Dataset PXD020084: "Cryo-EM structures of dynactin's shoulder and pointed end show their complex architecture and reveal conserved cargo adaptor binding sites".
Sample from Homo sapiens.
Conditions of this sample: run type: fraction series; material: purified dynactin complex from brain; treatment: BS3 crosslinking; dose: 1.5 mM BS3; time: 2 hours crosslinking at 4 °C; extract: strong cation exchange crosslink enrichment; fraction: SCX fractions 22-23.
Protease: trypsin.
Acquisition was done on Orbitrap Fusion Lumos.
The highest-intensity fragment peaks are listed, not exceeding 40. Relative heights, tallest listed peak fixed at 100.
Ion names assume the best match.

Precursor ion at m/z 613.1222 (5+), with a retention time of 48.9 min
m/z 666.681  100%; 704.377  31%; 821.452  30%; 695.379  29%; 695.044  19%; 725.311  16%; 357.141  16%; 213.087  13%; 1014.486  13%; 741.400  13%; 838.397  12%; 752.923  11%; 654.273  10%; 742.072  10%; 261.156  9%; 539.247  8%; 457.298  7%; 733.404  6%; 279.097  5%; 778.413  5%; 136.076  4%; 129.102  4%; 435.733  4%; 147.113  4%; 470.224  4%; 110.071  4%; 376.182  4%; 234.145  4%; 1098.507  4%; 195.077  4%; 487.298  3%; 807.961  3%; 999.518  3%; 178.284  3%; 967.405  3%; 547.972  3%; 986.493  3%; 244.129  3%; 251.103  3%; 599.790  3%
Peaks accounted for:
m/z 110.071: immonium H
m/z 129.102: y(1)-H2O
m/z 136.076: immonium Y
m/z 147.113: y(1)
m/z 244.129: y(2)-NH3
m/z 251.103: internal-DY-CO
m/z 261.156: y(2)
m/z 279.097: internal-DY
m/z 357.141: internal-PSGD
m/z 376.182: y(3)
m/z 470.224: internal-PSGDI
m/z 539.247: y(4)
m/z 547.972: b(16)+++
m/z 654.273: y(5)
m/z 666.681: b(20)+++
m/z 704.377: b(21)+++
m/z 725.311: y(6)
m/z 742.072: b(22)+++
m/z 752.923: b(15)++
m/z 821.452: b(16)++
m/z 838.397: y(7)
m/z 999.518: b(20)++
Sequences that fit:
1) GRSPGQLQRPTGVAVHPSGDIIIADYDNK, fairly confident
Formula: C132H213N41O43
Calculated mass: 3060.5741 Da
Mass error: +0.2 ppm
Matched intensity: 68%
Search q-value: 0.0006
Protein's organism: Homo sapiens
Neutral mass: 3060.575 Da
Residues the ladder does not order: G1-V15, P17-D20